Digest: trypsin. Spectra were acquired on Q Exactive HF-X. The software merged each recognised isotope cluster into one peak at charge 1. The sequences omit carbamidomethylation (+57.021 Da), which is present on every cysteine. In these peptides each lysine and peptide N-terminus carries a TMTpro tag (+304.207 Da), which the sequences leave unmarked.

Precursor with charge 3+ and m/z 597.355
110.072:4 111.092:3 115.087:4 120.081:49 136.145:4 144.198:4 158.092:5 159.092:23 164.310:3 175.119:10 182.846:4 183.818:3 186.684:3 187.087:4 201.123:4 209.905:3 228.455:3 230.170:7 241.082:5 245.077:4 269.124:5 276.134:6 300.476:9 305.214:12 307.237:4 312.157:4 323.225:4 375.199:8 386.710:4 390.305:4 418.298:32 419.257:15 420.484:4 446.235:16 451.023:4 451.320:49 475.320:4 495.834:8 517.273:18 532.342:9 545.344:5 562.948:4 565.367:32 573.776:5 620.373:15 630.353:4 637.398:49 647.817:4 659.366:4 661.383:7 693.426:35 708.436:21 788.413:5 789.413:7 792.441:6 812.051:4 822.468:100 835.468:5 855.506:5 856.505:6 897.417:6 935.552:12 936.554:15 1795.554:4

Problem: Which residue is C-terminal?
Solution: Lysine, K.

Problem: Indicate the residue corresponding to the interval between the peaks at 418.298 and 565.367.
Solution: The step is 147.069; phenylalanine (F) has residue mass 147.068 and matches it.

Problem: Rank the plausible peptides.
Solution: LFQELFAWK - 99%

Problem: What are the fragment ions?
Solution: 822.468 b4, 120.081 F immonium, 451.320 y1, 637.398 y2, 693.426 b3, 565.367 b2, 418.298 b1, 159.092 W immonium, 708.436 y3, 620.373 y2-NH3, 305.214 cleaved tag, 935.552 b5, 276.134 internal FQ, 856.505 y4 M+1, 855.506 y4, 390.305 a1

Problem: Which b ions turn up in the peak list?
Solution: b1, b2, b3, b4 and b5.